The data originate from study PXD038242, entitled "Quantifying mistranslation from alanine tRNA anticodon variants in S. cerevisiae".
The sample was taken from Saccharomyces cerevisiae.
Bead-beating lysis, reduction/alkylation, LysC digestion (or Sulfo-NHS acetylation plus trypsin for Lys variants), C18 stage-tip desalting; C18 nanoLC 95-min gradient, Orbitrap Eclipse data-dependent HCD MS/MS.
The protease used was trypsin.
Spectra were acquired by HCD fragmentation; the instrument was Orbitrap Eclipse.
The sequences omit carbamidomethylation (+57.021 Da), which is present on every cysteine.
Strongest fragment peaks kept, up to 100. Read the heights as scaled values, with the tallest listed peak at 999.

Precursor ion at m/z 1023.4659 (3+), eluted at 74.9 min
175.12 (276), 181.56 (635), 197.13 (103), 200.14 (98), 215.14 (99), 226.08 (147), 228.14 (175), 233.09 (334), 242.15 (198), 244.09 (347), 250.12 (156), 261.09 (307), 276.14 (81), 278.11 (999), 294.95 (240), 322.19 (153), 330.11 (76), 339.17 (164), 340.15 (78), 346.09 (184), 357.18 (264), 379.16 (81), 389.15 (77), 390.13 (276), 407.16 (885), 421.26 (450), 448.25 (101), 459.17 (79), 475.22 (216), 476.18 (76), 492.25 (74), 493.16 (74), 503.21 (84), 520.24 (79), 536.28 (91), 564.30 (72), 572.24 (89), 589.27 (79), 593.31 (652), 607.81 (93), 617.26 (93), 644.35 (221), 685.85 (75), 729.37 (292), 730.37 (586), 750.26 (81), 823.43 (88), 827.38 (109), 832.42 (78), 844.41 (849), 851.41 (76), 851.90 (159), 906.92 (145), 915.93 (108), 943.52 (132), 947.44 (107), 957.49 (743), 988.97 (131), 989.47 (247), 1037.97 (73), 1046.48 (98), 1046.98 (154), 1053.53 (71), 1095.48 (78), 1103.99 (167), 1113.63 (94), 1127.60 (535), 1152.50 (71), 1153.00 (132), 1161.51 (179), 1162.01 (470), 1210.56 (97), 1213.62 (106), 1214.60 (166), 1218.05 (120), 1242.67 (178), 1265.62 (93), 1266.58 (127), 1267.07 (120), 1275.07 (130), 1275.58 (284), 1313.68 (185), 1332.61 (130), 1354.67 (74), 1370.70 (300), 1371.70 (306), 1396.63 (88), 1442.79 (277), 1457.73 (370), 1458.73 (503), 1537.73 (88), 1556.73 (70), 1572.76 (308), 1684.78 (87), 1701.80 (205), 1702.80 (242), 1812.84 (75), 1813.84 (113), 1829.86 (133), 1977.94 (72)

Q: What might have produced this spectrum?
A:
1. YNELNLDDDFQEDSGWK(+42.01)LNHGDVFR | confident

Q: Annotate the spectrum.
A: 175.12 (y(1)); 322.19 (y(2)); 421.26 (y(3)); 536.28 (y(4)); 593.31 (y(5)); 730.37 (y(6)); 844.41 (y(7)); 957.49 (y(8)); 1127.60 (y(9)); 564.30 (y(9)^2); 1313.68 (y(10)); 1370.70 (y(11)); 685.85 (y(11)^2); 1457.73 (y(12)); 729.37 (y(12)^2); 1572.76 (y(13)); 1701.80 (y(14)); 851.41 (y(14)^2); 1829.86 (y(15)); 988.97 (y(16)^2); 1046.48 (y(17)^2); 1103.99 (y(18)^2); 1161.51 (y(19)^2); 1218.05 (y(20)^2); 1275.07 (y(21)^2); 278.11 (b(2)); 407.16 (b(3)); 520.24 (b(4)); 827.38 (y(7)-NH3); 1684.78 (y(14)-NH3); 1812.84 (y(15)-NH3); 906.92 (y(15)-NH3^2); 1037.97 (y(17)-NH3^2); 1095.48 (y(18)-NH3^2); 1152.50 (y(19)-H2O^2); 1153.00 (y(19)-NH3^2); 261.09 (b(2)-NH3); 389.15 (b(3)-H2O); 390.13 (b(3)-NH3); 503.21 (b(4)-NH3); 617.26 (b(5)-NH3); 250.12 (a(2)); 379.16 (a(3)); 492.25 (a(4)); 200.14 (internal-LN-CO); 226.08 (internal-NE-H2O); 228.14 (internal-LN); 244.09 (internal-NE); 276.14 (internal-FQ); 339.17 (internal-NEL-H2O); 346.09 (internal-DDD); 357.18 (internal-NEL); 459.17 (internal-LDDD); 493.16 (internal-DDDF); 989.47 (y(16)^2+i); 1046.98 (y(17)^2+i); 1162.01 (y(19)^2+i); 1275.58 (y(21)^2+i); 1371.70 (y(11)+i); 1458.73 (y(12)+i); 1702.80 (y(14)+i); 1813.84 (y(15)-NH3+i)

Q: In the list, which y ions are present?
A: y1, y2, y3, y4, y5, y6, y7, y8, y9, y10, y11, y12, y13, y14, y15, y16, y17, y18, y19, y20 and y21.

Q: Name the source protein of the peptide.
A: Transmembrane 9 superfamily member 1 (EMP70, P32802), residues 337 to 361.

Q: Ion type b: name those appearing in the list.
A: b2, b3 and b4.

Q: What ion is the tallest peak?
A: The ion b(2) accounts for m/z 278.11: the first 2 residues (YN), charge 1+.